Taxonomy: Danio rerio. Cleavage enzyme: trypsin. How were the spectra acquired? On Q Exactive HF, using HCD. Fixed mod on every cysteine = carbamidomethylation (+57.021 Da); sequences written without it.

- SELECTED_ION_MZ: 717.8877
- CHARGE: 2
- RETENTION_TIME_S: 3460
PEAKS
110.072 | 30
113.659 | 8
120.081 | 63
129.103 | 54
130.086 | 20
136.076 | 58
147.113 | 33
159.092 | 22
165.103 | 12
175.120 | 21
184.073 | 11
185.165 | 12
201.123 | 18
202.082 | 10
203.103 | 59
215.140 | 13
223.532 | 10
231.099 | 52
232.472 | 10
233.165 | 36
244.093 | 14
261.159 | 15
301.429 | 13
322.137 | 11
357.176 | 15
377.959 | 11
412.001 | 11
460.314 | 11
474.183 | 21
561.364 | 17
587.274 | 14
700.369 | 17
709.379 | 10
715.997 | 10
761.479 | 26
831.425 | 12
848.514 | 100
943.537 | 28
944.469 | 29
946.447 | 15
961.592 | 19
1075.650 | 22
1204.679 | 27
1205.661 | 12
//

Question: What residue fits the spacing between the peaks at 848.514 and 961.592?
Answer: The match is leucine or isoleucine (L/I): gap 113.078, residue mass 113.084.

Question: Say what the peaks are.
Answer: 129.103 y1-18 | 130.086 y1-17 | 147.113 y1 | 201.123 int. LS | 203.103 a2 | 231.099 b2 | 244.093 int. EN | 357.176 int. ENL | 460.314 y4 | 474.183 b4 | 561.364 y5 | 587.274 b5 | 709.379 prec-17(2+) | 761.479 y7 | 848.514 y8 | 961.592 y9 | 1075.650 y10 | 1204.679 y11

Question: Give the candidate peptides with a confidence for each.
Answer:
- TEENLSTVTSIIK	99%

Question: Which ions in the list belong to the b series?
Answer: b2, b4 and b5.

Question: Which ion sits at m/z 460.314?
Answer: The identity of the m/z 460.314 peak is y4: the last 4 residues (SIIK), charge 1+.

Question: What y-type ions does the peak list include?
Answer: y1, y4, y5, y7, y8, y9, y10 and y11.

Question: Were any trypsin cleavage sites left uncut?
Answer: There are none.